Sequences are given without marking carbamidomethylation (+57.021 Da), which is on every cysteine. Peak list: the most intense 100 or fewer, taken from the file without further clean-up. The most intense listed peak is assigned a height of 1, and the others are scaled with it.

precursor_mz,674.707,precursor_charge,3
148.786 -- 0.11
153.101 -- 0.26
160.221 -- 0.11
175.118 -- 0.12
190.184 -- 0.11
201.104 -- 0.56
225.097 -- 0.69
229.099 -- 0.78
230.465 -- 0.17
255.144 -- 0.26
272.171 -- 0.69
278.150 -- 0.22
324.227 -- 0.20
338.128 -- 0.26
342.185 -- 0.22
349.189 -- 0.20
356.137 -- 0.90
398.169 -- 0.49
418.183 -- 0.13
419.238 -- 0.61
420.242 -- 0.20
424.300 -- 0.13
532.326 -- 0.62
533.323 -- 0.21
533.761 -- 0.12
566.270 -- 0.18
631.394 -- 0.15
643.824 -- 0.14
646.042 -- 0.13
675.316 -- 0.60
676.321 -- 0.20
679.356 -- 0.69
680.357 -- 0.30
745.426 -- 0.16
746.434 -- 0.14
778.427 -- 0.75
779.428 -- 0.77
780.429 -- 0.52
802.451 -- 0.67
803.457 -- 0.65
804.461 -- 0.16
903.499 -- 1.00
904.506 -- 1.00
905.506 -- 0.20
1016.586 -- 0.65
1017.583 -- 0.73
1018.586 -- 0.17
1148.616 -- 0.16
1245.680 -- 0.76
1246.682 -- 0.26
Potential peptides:
- SHMPLLVPMLTGNVLFPR 99%
Molecular formula: C93H152N24O22S2
Calculated mass: 2021.0954 Da
Explained intensity: 70%
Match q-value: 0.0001
Species: Toxoplasma gondii
Precursor neutral mass: 2021.099 Da
Order not fixed by the main ion series: S1-H2, P4-L5, P8-M9
Ion assignments: 175.118 y1, 201.104 internal-MP-28, 225.097 b2, 229.099 internal-MP, 255.144 y2-17, 272.171 y2, 324.227 internal-PLL, 338.128 b3-18, 342.185 internal-MPL, 356.137 b3, 419.238 y3, 420.242 y3 M+1, 532.326 y4, 566.270 b5, 631.394 y5, 679.356 b6, 680.357 b6 M+1, 745.426 y6, 746.434 y6 M+1, 778.427 b7, 802.451 y7, 803.457 y7 M+1, 804.461 y7 M+2, 903.499 y8, 904.506 y8 M+1, 905.506 y8 M+2, 1016.586 y9, 1017.583 y9 M+1, 1018.586 y9 M+2

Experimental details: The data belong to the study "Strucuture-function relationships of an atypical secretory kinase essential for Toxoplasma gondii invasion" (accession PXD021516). This one is from Toxoplasma gondii GT1. Digested with trypsin. Spectra were acquired on Q Exactive Plus.